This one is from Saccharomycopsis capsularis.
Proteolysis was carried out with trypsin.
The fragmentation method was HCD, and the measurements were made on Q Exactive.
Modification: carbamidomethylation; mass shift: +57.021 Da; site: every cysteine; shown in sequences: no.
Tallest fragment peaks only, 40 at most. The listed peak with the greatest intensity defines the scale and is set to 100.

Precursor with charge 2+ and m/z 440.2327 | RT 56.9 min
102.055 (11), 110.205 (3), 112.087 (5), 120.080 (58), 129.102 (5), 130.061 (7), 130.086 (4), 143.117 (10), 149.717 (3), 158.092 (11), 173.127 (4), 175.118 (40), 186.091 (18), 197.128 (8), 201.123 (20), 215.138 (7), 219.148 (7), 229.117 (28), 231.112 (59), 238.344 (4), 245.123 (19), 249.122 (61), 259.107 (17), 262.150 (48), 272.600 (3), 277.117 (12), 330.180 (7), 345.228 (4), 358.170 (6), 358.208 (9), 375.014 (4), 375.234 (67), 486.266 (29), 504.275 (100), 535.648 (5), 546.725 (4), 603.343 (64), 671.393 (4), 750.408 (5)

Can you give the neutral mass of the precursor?
Mass (neutral) 878.451 Da, computed as (m/z − 1.00728) × 2.

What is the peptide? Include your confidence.
EFVELSR - 99%

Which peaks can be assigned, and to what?
175.118 = y1, 262.150 = y2, 375.234 = y3, 504.275 = y4, 603.343 = y5, 750.408 = y6, 277.117 = b2, 158.092 = y1-NH3, 245.123 = y2-NH3, 358.208 = y3-NH3, 486.266 = y4-H2O, 259.107 = b2-H2O, 102.055 = a1, 249.122 = a2, 173.127 = internal LS-CO, 201.123 = internal LS, 229.117 = internal VE, 112.087 = Imm-R-NH3, 120.080 = Imm-F